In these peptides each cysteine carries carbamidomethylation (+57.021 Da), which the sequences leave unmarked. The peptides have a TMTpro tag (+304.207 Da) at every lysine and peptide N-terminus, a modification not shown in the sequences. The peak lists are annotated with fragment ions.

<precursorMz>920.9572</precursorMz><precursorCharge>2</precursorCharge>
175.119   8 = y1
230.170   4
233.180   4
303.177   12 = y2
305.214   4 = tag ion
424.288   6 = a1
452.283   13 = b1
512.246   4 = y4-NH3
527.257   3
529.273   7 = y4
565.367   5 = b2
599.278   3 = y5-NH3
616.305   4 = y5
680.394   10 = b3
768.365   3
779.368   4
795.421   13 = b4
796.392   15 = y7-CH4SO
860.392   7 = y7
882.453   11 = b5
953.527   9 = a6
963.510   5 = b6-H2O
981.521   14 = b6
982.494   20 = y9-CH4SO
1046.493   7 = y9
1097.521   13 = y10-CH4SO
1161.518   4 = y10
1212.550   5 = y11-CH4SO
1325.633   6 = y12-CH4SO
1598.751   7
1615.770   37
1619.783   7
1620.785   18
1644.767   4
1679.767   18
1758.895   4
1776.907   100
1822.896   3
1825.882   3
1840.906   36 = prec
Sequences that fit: {"FLDDSVPM(ox)SPEQR": 0.99}
Chemical formula: C73[13C]7H126N18[15N]2O27S | Monoisotopic mass: 1839.8998 Da | Mass error: +0.1 ppm | Bond coverage: 10 of 12 | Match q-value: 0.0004 | Species: Python bivittatus | Order not shown by the fragments: P7-M8, P10-E11

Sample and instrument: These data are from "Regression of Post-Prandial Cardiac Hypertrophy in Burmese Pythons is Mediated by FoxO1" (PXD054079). Organism of origin: Python bivittatus. Experimental condition: material: heart ventricle tissue; mixed: pooled feeding timepoints (TMT multiplex). Proteins were digested with trypsin. These spectra were measured on Q Exactive HF-X. Note that fragments of known charge are reported as if singly charged.